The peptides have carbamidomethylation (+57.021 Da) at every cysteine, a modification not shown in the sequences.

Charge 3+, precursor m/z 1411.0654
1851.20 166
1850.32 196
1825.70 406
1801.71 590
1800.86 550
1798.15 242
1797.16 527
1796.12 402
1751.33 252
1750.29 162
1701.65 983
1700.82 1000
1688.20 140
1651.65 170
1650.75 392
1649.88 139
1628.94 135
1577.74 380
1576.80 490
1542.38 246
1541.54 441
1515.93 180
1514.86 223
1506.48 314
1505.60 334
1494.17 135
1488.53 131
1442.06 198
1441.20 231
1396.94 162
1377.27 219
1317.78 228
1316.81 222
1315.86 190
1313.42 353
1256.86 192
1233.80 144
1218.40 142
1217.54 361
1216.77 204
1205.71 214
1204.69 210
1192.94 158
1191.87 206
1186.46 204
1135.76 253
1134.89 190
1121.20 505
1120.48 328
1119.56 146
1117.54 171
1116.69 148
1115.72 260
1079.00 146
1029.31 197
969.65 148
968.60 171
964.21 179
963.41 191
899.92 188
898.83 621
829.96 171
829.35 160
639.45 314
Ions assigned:
- 639.45: y5
- 968.60: y8 +ESI
- 1115.72: y9 +F
- 1315.86: y11 +SL
- 1514.86: y13 +AQ
- 1796.12: y16 +PAL
- 898.83: y16^2
- 963.41: y17^2 +E
- 1191.87: y21^2
- 1441.20: y26^2
- 1505.60: y27^2 +E
- 1576.80: y29^2 +AA
- 1649.88: y30^2 +F
- 1700.82: y31^2 +T
- 1750.29: y32^2 +V
- 1800.86: y33^2 +T
- 1850.32: y34^2 +V
- 1233.80: y34^3
- 1797.16: b34^2
- 1204.69: b12-H2O
- 1205.71: b12-NH3
- 1688.20: b32-H2O^2
- 1116.69: y9+i
- 1515.93: y13+i
Putative peptide: VFGNDVTVTFAAEAGQLELNVMEPALAQSLFESIHLLTR
Conf.: 90%
Mods: none
Elemental formula: C190H300N48O59S
Monoisotopic mass: 4230.1671 Da
Precursor mass error: +1.7 ppm
Bond coverage: 16 of 38
Protein's organism: Cutibacterium granulosum

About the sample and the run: This one is from Cutibacterium granulosum DSM 20700. Protease used: trypsin. Data were collected with CID fragmentation on Orbitrap Fusion Lumos. The fragment scans are low resolution (about ±0.5 m/z).